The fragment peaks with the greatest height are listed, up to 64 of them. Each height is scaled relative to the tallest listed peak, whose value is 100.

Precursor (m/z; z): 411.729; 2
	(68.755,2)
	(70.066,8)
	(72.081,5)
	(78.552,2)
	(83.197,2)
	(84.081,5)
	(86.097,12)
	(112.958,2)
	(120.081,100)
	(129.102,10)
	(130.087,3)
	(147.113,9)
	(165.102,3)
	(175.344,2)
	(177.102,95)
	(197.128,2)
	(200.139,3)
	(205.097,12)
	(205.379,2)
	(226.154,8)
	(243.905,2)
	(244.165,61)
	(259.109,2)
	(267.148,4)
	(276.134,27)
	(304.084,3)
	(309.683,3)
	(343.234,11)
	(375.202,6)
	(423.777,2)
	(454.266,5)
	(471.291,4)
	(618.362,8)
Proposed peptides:
1) GFFQVPK: 99%
Formula: C41H59N9O9
Theoretical neutral mass: 821.4436 Da
Share of listed intensity explained: 90%
Bonds covered: 5 of 6
Identified fragments:
  70.066 immonium P
  72.081 immonium V
  84.081 immonium K-17
  120.081 immonium F
  129.102 y1-18
  130.087 y1-17
  147.113 y1
  177.102 a2
  197.128 VP internal
  205.097 b2
  226.154 y2-18
  244.165 y2
  276.134 FQ internal
  309.683 y5^2
  343.234 y3
  375.202 FQV internal
  454.266 y4-17
  471.291 y4
  618.362 y5

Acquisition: The sample originates from Maribacter sp. MAR_2009_72. Sample details: strain: MAR_2009_72 (DSM 29384); material: cells; medium: HaHa_100V with 0.3 g/L casamino acids; treatment: galactose; dose: 2 g/L; time: harvest at OD600 0.25. The proteins had been digested by trypsin. Instrument: Q Exactive HF; fragmentation: HCD.